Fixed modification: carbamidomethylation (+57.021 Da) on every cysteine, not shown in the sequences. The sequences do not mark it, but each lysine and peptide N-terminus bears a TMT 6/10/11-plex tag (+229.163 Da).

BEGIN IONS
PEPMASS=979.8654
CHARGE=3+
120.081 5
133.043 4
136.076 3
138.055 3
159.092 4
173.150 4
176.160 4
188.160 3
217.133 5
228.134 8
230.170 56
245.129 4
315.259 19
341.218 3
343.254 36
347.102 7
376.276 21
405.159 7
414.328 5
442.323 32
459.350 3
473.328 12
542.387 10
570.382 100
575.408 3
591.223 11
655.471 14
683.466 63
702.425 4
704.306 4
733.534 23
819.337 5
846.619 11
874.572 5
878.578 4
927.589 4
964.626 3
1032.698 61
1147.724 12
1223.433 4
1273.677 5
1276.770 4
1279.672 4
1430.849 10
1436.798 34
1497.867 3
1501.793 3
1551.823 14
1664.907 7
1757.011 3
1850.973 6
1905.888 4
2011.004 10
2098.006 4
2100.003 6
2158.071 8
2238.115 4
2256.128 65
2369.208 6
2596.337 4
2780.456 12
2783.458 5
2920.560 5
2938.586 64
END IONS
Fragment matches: b3 570.382, b4 683.466, y4 1032.698, intact tag 230.170, b1 343.254, y7 1436.798, b2 442.323, y2 733.534, y1 376.276, a1 315.259, a4 655.471, y8 1551.823, y5 1147.724, y3 846.619, PFCGE internal 591.223, a3 542.387, y12 2011.004, y13 2158.071, VQ internal 228.134, CGE internal 347.102, PFC internal 405.159, y9 1664.907, y11 1850.973, PF-CO internal 217.133, b9 1273.677, imm F 120.081, a2 414.328, y14-NH3 2238.115, imm W 159.092, PFCGEI internal 704.306, b6 927.589, b14 1905.888, PF internal 245.129, y6 1276.770, imm C(cam) 133.043, VQI internal 341.218, b11 1501.793
Top hit: IVQIPFCGEIDCEDWIKK
Match confidence: 99%
PTMs: only the fixed ones; Chemical formula: C125[13C]12H216N27[15N]3O36S2; Calculated mass: 2936.5749 Da; Error: -0.2 ppm; Share of listed intensity explained: 71%; From protein: Bifunctional glutamate/proline--tRNA ligase (EPRS1, P07814); Order not shown by the fragments: G8-E9

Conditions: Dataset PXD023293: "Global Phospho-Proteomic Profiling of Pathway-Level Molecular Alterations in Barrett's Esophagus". In terms of species, the sample is from Homo sapiens. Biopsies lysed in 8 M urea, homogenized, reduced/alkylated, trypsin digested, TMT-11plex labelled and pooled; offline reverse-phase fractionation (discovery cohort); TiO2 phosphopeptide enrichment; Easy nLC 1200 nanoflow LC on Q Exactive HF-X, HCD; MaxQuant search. The peptides come from proteins digested with trypsin. The peptides were measured on Q Exactive HF-X. Processing: isotope clusters collapsed and converted to charge 1; other peaks left as measured.